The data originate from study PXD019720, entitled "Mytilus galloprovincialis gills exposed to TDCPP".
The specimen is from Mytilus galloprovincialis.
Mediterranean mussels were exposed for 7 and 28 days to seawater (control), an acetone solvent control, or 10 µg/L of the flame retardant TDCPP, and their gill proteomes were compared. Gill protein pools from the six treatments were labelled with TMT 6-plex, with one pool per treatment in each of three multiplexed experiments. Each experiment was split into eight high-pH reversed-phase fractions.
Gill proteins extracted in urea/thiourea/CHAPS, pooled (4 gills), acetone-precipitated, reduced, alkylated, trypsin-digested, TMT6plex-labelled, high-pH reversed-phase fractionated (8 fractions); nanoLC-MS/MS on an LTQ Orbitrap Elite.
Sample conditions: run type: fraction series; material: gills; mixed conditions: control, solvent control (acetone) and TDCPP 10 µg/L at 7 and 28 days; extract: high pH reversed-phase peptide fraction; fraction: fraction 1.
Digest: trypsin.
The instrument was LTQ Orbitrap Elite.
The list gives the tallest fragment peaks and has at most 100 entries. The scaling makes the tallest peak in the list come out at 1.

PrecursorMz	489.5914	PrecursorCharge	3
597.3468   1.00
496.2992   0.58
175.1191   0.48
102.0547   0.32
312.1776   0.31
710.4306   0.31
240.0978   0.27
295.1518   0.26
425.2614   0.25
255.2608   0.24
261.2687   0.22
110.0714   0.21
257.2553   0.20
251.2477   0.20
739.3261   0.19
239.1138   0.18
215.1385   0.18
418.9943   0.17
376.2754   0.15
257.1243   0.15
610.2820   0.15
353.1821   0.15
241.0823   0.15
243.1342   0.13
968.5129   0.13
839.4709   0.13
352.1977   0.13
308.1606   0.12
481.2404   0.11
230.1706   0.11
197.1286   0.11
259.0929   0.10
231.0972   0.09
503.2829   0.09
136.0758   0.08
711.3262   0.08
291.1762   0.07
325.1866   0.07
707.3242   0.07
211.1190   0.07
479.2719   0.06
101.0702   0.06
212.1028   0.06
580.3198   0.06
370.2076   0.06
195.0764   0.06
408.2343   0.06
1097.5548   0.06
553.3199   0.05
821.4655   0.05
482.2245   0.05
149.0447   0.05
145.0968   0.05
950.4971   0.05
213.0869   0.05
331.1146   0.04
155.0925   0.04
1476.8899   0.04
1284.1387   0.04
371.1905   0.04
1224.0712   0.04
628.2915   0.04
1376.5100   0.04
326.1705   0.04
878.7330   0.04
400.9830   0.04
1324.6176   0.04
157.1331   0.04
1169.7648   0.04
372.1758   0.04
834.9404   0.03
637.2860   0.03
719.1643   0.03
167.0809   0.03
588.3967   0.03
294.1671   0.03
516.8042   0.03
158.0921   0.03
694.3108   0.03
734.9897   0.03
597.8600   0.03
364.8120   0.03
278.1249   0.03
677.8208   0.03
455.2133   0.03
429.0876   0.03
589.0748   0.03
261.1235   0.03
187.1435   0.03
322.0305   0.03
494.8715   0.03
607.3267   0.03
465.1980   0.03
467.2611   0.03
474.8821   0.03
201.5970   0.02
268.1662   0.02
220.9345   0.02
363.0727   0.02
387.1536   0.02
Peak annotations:
175.1191 → y1 +R
312.1776 → y2 +H
425.2614 → y3 +I
496.2992 → y4 +A
597.3468 → y5 +T
710.4306 → y6 +I
839.4709 → y7 +E
968.5129 → y8 +E
1097.5548 → y9 +E
257.1243 → b2 +QQ
370.2076 → b3 +L
628.2915 → b5 +EE
158.0921 → y1-NH3
294.1671 → y2-H2O
295.1518 → y2-NH3
408.2343 → y3-NH3
479.2719 → y4-NH3
580.3198 → y5-NH3
821.4655 → y7-H2O
950.4971 → y8-H2O
239.1138 → b2-H2O
240.0978 → b2-NH3
352.1977 → b3-H2O
353.1821 → b3-NH3
481.2404 → b4-H2O
482.2245 → b4-NH3
610.2820 → b5-H2O
739.3261 → b6-H2O
101.0702 → a1
187.1435 → internal-IT-CO
197.1286 → internal-IT-H2O
215.1385 → internal-IT
231.0972 → internal-EE-CO
241.0823 → internal-EE-H2O
243.1342 → internal-LE
259.0929 → internal-EE
371.1905 → internal-QLE
372.1758 → internal-LEE
102.0547 → E immonium
110.0714 → H immonium
Possible sequences:
1. QQLEEEITAIHR, 0.99
Modifications: none | Theoretical neutral mass: 1465.7525 Da | Mass error: -0.1 ppm | Cleavages seen: 10 of 11 | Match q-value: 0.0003 | Organism: Mytilus galloprovincialis | Order not fixed by the main ion series: none